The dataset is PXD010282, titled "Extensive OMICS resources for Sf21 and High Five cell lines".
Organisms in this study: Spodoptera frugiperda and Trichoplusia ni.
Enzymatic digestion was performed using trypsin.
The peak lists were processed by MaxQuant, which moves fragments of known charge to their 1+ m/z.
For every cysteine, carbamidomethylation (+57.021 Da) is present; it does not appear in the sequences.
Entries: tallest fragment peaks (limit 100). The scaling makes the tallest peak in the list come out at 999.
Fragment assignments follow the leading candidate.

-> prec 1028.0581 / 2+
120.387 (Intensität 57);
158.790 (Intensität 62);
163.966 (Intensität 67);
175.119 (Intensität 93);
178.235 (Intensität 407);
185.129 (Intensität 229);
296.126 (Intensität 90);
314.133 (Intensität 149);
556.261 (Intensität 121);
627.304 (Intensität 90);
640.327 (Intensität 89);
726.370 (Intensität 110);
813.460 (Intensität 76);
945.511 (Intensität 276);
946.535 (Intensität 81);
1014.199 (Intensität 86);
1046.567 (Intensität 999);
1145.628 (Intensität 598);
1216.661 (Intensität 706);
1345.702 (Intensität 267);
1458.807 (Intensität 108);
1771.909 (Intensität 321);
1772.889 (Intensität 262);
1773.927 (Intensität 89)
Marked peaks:
175.119  y1
945.511  y9
1046.567  y10
1145.628  y11
1216.661  y12
1345.702  y13
1458.807  y14
1771.909  y17
185.129  b2
813.460  y8-H2O
296.126  int. PSE-H2O
314.133  int. PSE
556.261  int. PSELE
Matches: {"LAVPSELEAVTNGTLANTVR": "90%"}
Modifications: none
Elemental formula: C88H151N25O31
Calculated mass: 2054.1008 Da
Error: +0.4 ppm
Explained intensity: 74%
Backbone bonds with an ion: 9 of 19
Protein: Wiskott-Aldrich syndrome protein family member (LOC113492496, A0A7E5VC42)
Protein positions: 22-41
Organism: Trichoplusia ni
Observed mass: 2054.102 Da